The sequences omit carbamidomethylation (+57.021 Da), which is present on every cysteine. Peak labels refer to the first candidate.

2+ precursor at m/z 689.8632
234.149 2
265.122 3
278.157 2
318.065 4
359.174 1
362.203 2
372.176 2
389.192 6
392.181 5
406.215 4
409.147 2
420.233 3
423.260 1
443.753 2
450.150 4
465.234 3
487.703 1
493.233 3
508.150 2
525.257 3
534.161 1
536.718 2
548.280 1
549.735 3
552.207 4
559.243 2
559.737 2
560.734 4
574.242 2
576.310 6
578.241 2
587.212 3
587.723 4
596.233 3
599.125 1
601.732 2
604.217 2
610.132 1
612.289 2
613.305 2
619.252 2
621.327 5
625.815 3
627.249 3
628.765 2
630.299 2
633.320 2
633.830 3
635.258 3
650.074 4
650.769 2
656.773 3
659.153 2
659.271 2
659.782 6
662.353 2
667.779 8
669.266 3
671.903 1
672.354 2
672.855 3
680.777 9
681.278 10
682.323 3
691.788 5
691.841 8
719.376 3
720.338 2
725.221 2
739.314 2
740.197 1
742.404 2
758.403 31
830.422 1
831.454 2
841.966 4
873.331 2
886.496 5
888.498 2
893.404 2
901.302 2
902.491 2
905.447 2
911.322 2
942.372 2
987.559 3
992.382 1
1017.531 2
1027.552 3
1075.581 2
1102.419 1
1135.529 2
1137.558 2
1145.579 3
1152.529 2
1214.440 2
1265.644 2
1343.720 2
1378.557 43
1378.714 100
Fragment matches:
- y2, 234.149
- y3, 362.203
- y7, 758.403
- y8, 886.496
- y8^2, 443.753
- y9, 987.559
- y11, 1265.644
- y11^2, 633.320
- b3, 392.181
- b4, 493.233
- b5, 621.327
- b7, 831.454
- b8, 902.491
- b9, 1017.531
- b10, 1145.579
- a4, 465.234
- parent, 1378.714
Possible identities:
1. LDYTKPLAN[+0.9840]QSK (95%)
Mods: deamidation on N9; Molecular formula: C61H99N15O21; Matched intensity: 39%; Bonds covered: 8 of 11; Source protein: TonB-dependent receptor (CCNA_00858, A0A0H3C6P3); Position in protein: 371-382; Observed mass: 1377.712 Da

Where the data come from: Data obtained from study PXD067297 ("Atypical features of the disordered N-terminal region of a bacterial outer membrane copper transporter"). Species sampled: Caulobacter vibrioides NA1000. The sample: strain: NA1000; medium: PYE. The protein sample was treated with trypsin for digestion. Mass spectrometer used: timsTOF Pro.